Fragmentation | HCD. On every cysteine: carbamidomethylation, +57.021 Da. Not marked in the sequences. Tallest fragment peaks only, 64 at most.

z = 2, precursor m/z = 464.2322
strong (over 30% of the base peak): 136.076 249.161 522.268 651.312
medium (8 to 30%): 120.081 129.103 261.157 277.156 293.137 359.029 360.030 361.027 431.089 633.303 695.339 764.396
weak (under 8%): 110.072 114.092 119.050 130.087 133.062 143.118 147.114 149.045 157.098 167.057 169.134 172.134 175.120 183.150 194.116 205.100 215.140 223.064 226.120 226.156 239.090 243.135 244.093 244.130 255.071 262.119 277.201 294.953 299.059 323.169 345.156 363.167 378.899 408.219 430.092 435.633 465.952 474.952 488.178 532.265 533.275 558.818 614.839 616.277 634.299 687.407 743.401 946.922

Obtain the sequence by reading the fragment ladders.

In neutral form, the 2+ precursor at m/z 464.2322 has a mass of 926.450 Da.

In the y series, reading runs from the C-terminus and begins at water plus a proton (19.018):
y1 147.114: +128.096 = K
y2 261.157: +114.043 = N
y? 522.268: +261.111 = a gap that could be F + N
y? 651.312: +129.044 = a mass that would fit E
y? 764.396: +113.084 = L/I
Taking the last y ion from MH+ leaves 163.06 = Y

Reading, N- to C-terminus: YL[gap 129.044][gap 261.111]NK (unresolved stretches are given as masses). L stands for leucine or isoleucine, which have the same mass.

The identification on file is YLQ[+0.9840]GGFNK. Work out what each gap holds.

Q[+0.9840] weighs 129.043, for the gap of 129.044.
GGF weighs 261.111, for the gap of 261.111.
Total: 926.450 Da calculated, 926.450 Da from the precursor.

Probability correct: 0.99
Fragment ions:
m/z 136.076: imm Y
m/z 249.161: a2
m/z 651.312: y6
m/z 522.268: y5
m/z 764.396: y7
m/z 277.156: b2
m/z 129.103: y1-H2O
m/z 261.157: y2
m/z 120.081: imm F
m/z 244.130: y2-NH3
m/z 215.140: internal-LQ[+0.9840]-CO
m/z 147.114: y1
m/z 262.119: internal-FN
m/z 243.135: internal-LQ[+0.9840]
m/z 130.087: y1-NH3
m/z 244.093: internal-Q[+0.9840]GG